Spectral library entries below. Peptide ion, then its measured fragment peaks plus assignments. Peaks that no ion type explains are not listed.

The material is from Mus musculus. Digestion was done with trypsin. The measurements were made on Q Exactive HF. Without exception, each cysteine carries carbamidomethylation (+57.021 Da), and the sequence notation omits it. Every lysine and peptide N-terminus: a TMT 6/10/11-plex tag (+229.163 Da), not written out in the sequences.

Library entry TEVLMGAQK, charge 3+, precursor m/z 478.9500
101.072, 15 "immonium Q"; 102.056, 2 "immonium E"; 104.053, 32 "immonium M"; 161.074, 2 "internal-MG-CO"
189.069, 6 "internal-MG"; 230.170, 41 "whole tag"; 244.157, 9 "y2-NH3^2"; 252.671, 2 "y2^2"
260.107, 2 "internal-MGA"; 303.223, 4 "a1"; 331.218, 12 "b1"; 359.250, 2 "y1-NH3"
376.276, 70 "y1"; 432.266, 16 "a2"; 442.250, 3 "b2-H2O"; 460.261, 100 "b2"
486.325, 4 "y2-H2O"; 487.308, 22 "y2-NH3"; 504.335, 31 "y2"; 531.335, 27 "a3"
558.346, 7 "y3-NH3"; 559.330, 96 "b3"; 575.373, 8 "y3"; 615.365, 3 "y4-NH3"
632.394, 29 "y4"; 644.419, 10 "a4"; 654.403, 2 "b4-H2O"; 672.414, 59 "b4"
763.434, 5 "y5"; 803.455, 6 "b5"; 860.476, 7 "b6"
ID confidence: 90%

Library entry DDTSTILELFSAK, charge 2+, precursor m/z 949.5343
120.081, 7 "immonium F"; 215.140, 5 "internal-TI"; 230.170, 100 "whole tag"; 243.134, 10 "internal-LE"
345.198, 35 "b1"; 356.217, 6 "internal-ILE"; 376.276, 56 "y1"; 447.313, 36 "y2"
460.225, 91 "b2"; 533.278, 10 "a3"; 534.346, 47 "y3"; 543.264, 3 "b3-H2O"
561.272, 23 "b3"; 620.310, 13 "a4"; 630.294, 8 "b4-H2O"; 648.305, 32 "b4"
681.414, 40 "y4"; 721.358, 25 "a5"; 731.342, 42 "b5-H2O"; 749.353, 69 "b5"
794.498, 28 "y5"; 834.442, 23 "a6"; 844.427, 25 "b6-H2O"; 862.437, 58 "b6"
905.531, 4 "y6-H2O"; 923.542, 19 "y6"; 947.530, 4 "a7"; 975.521, 39 "b7"
1036.625, 21 "y7"; 1076.570, 8 "a8"; 1086.548, 5 "b8-H2O"; 1104.564, 55 "b8"
1149.711, 7 "y8"; 1217.647, 20 "b9"; 1250.760, 3 "y9"; 1364.718, 5 "b10"
ID confidence: 99%